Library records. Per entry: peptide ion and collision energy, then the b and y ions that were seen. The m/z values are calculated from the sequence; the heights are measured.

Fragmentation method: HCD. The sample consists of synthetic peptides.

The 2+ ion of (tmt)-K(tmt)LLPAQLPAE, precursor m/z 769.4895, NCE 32
[148.060,1] <y1+>
[219.098,8] <y2+>
[316.150,55] <y3+>
[429.234,8] <y4+>
[491.347,13] <b5++>
[555.376,100] <b6++>
[587.428,7] <b1+>
[611.918,49] <b7++>
[695.963,3] <b9++>
[700.512,8] <b2+>
[725.383,2] <y7+>
[813.596,21] <b3+>
[981.686,5] <b5+>
[1109.745,16] <b6+>
[1222.829,10] <b7+>

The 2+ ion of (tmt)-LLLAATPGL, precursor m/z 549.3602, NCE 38
[132.102,2] <y1+>
[189.123,6] <y2+>
[286.176,100] <y3+>
[343.254,19] <b1+>
[387.224,4] <y4+>
[456.338,30] <b2+>
[569.422,40] <b3+>
[640.460,63] <b4+>
[711.497,62] <b5+>
[812.544,25] <b6+>

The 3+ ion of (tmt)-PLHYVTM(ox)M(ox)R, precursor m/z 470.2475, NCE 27
[175.119,7] <y1+>
[285.622,2] <y4++>
[289.187,100] <b3++>
[322.154,2] <y2+>
[335.157,2] <y5++>
[370.718,73] <b4++>
[416.688,9] <y6++>
[420.252,25] <b5++>
[440.307,56] <b2+>
[469.190,4] <y3+>
[470.776,33] <b6++>
[485.218,4] <y7++>
[544.294,2] <b7++>
[570.237,41] <y4+>
[577.366,63] <b3+>
[617.812,1] <b8++>
[669.306,29] <y5+>
[740.429,4] <b4+>
[832.369,14] <y6+>

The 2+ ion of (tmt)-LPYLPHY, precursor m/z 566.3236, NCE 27
[319.140,14] <y2+>
[343.254,18] <b1+>
[416.193,59] <y3+>
[475.787,58] <b6++>
[529.277,2] <y4+>
[603.370,21] <b3+>
[716.454,100] <b4+>
[789.393,7] <y6+>
[813.507,5] <b5+>

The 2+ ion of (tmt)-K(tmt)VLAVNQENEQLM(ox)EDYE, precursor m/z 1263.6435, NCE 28
[311.124,3] <y2+>
[587.428,12] <b1+>
[670.919,6] <b8++>
[686.497,12] <b2+>
[702.229,21] <y5+>
[727.940,9] <b9++>
[792.461,20] <b10++>
[799.581,27] <b3+>
[815.313,14] <y6+>
[856.491,72] <b11++>
[870.618,26] <b4+>
[913.033,70] <b12++>
[943.371,6] <y7+>
[969.686,38] <b5+>
[986.551,55] <b13++>
[1051.072,35] <b14++>
[1083.729,16] <b6+>
[1108.585,100] <b15++>
[1186.457,4] <y9+>
[1190.117,50] <b16++>
[1211.788,13] <b7+>
[1340.830,22] <b8+>
[1454.873,10] <b9+>
[1583.916,12] <b10+>
[1711.974,10] <b11+>
[1825.058,4] <b12+>

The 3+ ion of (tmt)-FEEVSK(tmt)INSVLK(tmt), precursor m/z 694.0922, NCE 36
[376.276,81] <y1+>
[377.239,37] <b1+>
[489.360,78] <y2+>
[506.281,45] <b2+>
[588.428,30] <y3+>
[589.845,93] <b6++>
[630.426,16] <y7++>
[635.324,59] <b3+>
[646.387,62] <b7++>
[673.942,48] <y8++>
[675.460,50] <y4+>
[703.408,64] <b8++>
[723.476,48] <y9++>
[734.392,30] <b4+>
[746.924,71] <b9++>
[787.998,53] <y10++>
[789.503,87] <y5+>
[796.458,65] <b10++>
[821.424,18] <b5+>
[852.519,67] <y11++>
[853.000,100] <b11++>
[902.587,41] <y6+>
[1178.682,6] <b6+>
[1259.845,2] <y7+>
[1346.877,7] <y8+>
[1405.809,5] <b8+>
[1591.910,3] <b10+>
[1704.994,4] <b11+>

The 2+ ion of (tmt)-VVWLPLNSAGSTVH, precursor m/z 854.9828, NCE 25
[156.077,100] <y1+>
[255.145,23] <y2+>
[329.239,27] <b1+>
[356.193,11] <y3+>
[428.307,31] <b2+>
[443.225,8] <y4+>
[500.246,12] <y5+>
[571.283,4] <y6+>
[614.386,26] <b3+>
[658.315,5] <y7+>
[727.470,83] <b4+>
[772.358,6] <y8+>
[937.607,14] <b6+>
[982.495,40] <y10+>
[1051.650,8] <b7+>
[1095.579,8] <y11+>
[1138.682,6] <b8+>
[1209.719,8] <b9+>
[1266.741,7] <b10+>
[1281.659,10] <y12+>
[1353.773,12] <b11+>
[1380.727,10] <y13+>
[1454.820,16] <b12+>
[1553.889,28] <b13+>

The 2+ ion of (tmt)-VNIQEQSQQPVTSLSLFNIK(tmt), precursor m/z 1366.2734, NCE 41
[329.239,46] <b1+>
[376.276,69] <y1+>
[443.282,100] <b2+>
[489.360,31] <y2+>
[556.366,49] <b3+>
[603.403,30] <y3+>
[684.424,59] <b4+>
[750.471,28] <y4+>
[813.467,42] <b5+>
[863.555,10] <y5+>
[941.525,28] <b6+>
[950.587,14] <y6+>
[1028.557,18] <b7+>
[1150.703,7] <y8+>
[1156.616,15] <b8+>
[1284.675,14] <b9+>

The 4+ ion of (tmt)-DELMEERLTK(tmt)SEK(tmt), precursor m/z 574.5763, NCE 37
[345.197,12] <b1+>
[376.276,11] <y1+>
[440.619,18] <y7+++>
[474.240,22] <b2+>
[475.308,11] <y4++>
[483.633,100] <y8+++>
[505.318,4] <y2+>
[525.832,28] <y5++>
[566.779,10] <b7++>
[568.652,1] <b10+++>
[582.374,36] <y6++>
[587.324,33] <b3+>
[592.350,12] <y3+>
[597.662,1] <b11+++>
[608.022,13] <y11+++>
[640.676,4] <b12+++>
[651.036,17] <y12+++>
[673.845,1] <b9++>
[718.364,24] <b4+>
[724.945,1] <y8++>
[789.467,2] <y9++>
[847.407,41] <b5+>
[854.987,3] <y10++>
[976.449,7] <b6+>

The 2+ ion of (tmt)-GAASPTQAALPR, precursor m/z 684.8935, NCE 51
[175.119,33] <y1+>
[272.172,30] <y2+>
[287.192,29] <b1+>
[358.229,39] <b2+>
[385.256,4] <y3+>
[429.266,49] <b3+>
[456.293,5] <y4+>
[516.298,100] <b4+>
[527.330,4] <y5+>
[613.351,1] <b5+>
[655.389,2] <y6+>
[714.398,16] <b6+>
[842.457,11] <b7+>
[853.489,3] <y8+>
[913.494,4] <b8+>
[940.521,1] <y9+>

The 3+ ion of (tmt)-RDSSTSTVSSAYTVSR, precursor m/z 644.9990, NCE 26
[175.119,9] <y1+>
[251.153,22] <b2++>
[262.151,4] <y2+>
[294.669,3] <b3++>
[338.185,3] <b4++>
[361.219,6] <y3+>
[388.709,6] <b5++>
[432.225,12] <b6++>
[435.719,3] <y8++>
[462.267,15] <y4+>
[482.749,42] <b7++>
[532.283,100] <b8++>
[575.799,60] <b9++>
[619.315,27] <b10++>
[625.330,44] <y5+>
[654.833,43] <b11++>
[696.367,23] <y6+>
[736.365,19] <b12++>
[776.410,4] <b5+>
[783.400,39] <y7+>
[786.889,14] <b13++>
[836.423,4] <b14++>
[863.442,4] <b6+>
[870.432,93] <y8+>
[879.939,14] <b15++>
[964.490,9] <b7+>
[969.500,17] <y9+>
[1063.558,9] <b8+>
[1070.548,5] <y10+>
[1157.580,4] <y11+>

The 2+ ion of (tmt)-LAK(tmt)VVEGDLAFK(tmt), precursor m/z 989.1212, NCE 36
[343.254,78] <b1+>
[376.276,91] <y1+>
[414.291,26] <b2+>
[523.344,62] <y2+>
[549.868,4] <b6++>
[594.381,35] <y3+>
[635.892,25] <b8++>
[692.434,15] <b9++>
[707.465,80] <y4+>
[727.953,19] <b10++>
[771.549,77] <b3+>
[782.479,12] <y10++>
[801.487,5] <b11++>
[817.998,30] <y11++>
[822.492,11] <y5+>
[870.618,52] <b4+>
[879.514,40] <y6+>
[969.686,34] <b5+>
[1008.556,33] <y7+>
[1098.729,42] <b6+>
[1107.625,45] <y8+>
[1155.750,11] <b7+>
[1206.693,29] <y9+>
[1270.777,100] <b8+>
[1383.861,23] <b9+>
[1454.898,28] <b10+>
[1563.951,8] <y10+>
[1601.967,14] <b11+>
[1634.988,11] <y11+>